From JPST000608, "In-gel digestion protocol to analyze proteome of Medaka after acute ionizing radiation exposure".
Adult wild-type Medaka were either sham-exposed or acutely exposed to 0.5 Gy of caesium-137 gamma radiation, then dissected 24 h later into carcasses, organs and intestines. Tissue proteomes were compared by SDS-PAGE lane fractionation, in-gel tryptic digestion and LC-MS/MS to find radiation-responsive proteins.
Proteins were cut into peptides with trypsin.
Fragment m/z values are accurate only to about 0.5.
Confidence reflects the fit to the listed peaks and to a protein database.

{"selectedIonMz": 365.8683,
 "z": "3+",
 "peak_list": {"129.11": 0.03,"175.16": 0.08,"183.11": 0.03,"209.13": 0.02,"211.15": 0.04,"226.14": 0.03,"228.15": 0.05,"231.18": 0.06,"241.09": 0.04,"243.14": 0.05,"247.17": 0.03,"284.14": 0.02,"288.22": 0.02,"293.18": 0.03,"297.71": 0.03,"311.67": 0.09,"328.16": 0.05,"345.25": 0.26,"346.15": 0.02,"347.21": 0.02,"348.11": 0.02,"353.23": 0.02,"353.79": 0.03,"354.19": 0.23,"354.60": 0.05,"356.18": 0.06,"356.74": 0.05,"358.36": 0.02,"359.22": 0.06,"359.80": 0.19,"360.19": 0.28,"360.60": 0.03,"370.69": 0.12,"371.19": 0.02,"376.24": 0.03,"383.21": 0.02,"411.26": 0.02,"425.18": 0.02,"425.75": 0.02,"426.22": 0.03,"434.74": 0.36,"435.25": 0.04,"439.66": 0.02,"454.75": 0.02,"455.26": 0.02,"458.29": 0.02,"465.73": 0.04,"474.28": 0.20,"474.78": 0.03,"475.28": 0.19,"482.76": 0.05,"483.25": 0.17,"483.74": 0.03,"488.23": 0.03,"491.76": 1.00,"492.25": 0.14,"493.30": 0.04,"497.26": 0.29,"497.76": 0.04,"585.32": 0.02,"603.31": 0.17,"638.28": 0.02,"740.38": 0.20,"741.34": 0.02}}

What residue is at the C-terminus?
Arginine (R)

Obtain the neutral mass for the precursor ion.
That works out to 1094.583 Da: (m/z − 1.00728) × 3.

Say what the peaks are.
175.16 [y1 +R]; 288.22 [y2 +L]; 345.25 [y3 +G]; 474.28 [y4 +E]; 603.31 [y5 +E]; 740.38 [y6 +H]; 370.69 [y6 2+]; 434.74 [y7 2+ +K]; 491.76 [y8 2+ +N]; 228.15 [b2 +LN]; 356.18 [b3 +K]; 247.17 [b4 2+ +H]; 311.67 [b5 2+ +E]; 376.24 [b6 2+ +E]; 211.15 [b2-NH3]; 483.25 [y8-NH3 2+ or y8-H2O 2+]; 360.19 [precursor-H2O 3+]; 741.34 [y6 M+1]

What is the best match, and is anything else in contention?
* LNKHEEGLR	99%